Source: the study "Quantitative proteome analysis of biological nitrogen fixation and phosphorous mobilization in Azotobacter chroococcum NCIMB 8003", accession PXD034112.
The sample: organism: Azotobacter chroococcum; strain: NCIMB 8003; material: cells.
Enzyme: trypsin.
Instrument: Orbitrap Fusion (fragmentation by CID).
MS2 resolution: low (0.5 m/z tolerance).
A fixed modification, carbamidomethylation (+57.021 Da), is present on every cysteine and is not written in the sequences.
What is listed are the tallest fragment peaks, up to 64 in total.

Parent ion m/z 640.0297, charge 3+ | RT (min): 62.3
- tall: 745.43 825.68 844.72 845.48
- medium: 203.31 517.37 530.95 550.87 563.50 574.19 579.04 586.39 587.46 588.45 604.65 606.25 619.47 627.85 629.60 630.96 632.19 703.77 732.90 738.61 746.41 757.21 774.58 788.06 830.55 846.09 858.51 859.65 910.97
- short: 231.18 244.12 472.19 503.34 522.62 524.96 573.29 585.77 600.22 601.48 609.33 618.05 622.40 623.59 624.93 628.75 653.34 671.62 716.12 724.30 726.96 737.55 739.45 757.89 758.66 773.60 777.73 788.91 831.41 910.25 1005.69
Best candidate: VMLQKGQQFILDAALDK
Match probability: 99%
Molecular formula: C86H144N22O25S; Error: +14.5 ppm; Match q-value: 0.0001
Matched peaks: 231.18 b2; 244.12 y2-H2O; 472.19 b4; 503.34 y9^2; 517.37 y5; 530.95 b9^2; 563.50 y15^3; 587.46 b10^2; 600.22 b5; 622.40 y11-H2O^2; 724.30 y13^2; 745.43 y7; 746.41 y7 M+1; 788.06 y14^2; 844.72 y15^2; 858.51 y8; 859.65 y8 M+1; 910.25 y16^2; 1005.69 y9